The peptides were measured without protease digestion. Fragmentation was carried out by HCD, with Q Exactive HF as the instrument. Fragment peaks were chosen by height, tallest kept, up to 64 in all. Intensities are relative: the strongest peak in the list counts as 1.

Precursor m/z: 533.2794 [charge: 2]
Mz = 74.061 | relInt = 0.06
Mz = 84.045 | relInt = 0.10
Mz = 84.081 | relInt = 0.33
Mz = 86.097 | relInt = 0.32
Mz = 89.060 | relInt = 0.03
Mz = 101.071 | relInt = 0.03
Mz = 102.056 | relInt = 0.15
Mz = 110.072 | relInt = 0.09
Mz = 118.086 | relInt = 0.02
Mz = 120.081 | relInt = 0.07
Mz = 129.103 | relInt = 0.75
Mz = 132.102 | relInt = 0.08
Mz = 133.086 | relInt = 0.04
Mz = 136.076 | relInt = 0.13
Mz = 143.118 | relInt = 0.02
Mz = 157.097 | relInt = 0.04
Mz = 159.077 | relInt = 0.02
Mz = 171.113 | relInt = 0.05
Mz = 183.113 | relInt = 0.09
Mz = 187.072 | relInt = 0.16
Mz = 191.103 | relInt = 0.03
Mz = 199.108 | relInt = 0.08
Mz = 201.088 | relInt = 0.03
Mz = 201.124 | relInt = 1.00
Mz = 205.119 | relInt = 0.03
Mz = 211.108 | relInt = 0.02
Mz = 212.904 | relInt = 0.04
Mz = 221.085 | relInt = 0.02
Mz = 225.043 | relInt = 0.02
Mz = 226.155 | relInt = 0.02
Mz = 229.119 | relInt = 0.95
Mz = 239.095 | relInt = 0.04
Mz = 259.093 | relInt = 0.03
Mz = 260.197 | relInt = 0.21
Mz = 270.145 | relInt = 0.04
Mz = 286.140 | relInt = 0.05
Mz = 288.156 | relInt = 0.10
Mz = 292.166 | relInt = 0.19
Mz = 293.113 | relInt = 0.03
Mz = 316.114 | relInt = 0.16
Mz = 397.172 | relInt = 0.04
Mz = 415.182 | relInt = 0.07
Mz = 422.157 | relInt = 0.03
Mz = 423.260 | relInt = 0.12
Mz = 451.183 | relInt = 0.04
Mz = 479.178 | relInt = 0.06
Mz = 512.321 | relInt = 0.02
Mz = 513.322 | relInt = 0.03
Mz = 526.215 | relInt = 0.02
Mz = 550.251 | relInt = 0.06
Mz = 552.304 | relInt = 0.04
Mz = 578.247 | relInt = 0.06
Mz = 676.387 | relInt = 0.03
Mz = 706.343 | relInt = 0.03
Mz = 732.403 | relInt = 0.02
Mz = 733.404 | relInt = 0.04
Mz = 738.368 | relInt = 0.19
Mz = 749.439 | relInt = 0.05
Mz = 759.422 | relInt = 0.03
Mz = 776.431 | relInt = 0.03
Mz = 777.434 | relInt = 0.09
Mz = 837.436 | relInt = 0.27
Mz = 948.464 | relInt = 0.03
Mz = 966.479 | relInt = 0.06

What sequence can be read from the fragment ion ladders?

The precursor is at m/z 533.2794, its charge is 2+, and its neutral mass is 1064.544 Da.

Take water plus a proton (19.018) as the start and read the y series from the C-terminus:
y1 132.102: +113.084 = L/I
y2 260.197: +128.095 = K
y3 423.260: +163.063 = Y
y4 552.304: +129.044 = E
y 738.368: +186.064 = perhaps W, or A + D, or E + G (order unknown)
y 837.436: +99.068 = V
y 966.479: +129.043 = E
From the final y ion to the whole peptide (MH+): 99.07 = V

These steps get as far as VEV<186.064>EYKL, leaving the gaps open. Mass does not tell L from I, so L stands for either.

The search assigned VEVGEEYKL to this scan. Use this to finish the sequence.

- GE: calculated 186.064, observed 186.064
Peptide mass: 1064.539 Da (calculated).

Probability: 0.99
Annotated peaks: Imm-E-H2O at 84.045, Imm-K-NH3 at 84.081, Imm-L/I at 86.097, Imm-E at 102.056, internal VG-CO at 129.103, y1 at 132.102, Imm-Y at 136.076, internal VG at 157.097, internal GE-CO at 159.077, internal GE at 187.072, a2 at 201.124, b2-H2O at 211.108, b2 at 229.119, internal EE at 259.093, y2 at 260.197, internal EVG at 286.140, internal YK at 292.166, internal EY at 293.113, internal GEE at 316.114, internal EVGE at 415.182, internal EEY at 422.157, y3 at 423.260, internal GEEY at 479.178, internal EEYK at 550.251, y4 at 552.304, y6 at 738.368, y7 at 837.436, y8-H2O at 948.464, y8 at 966.479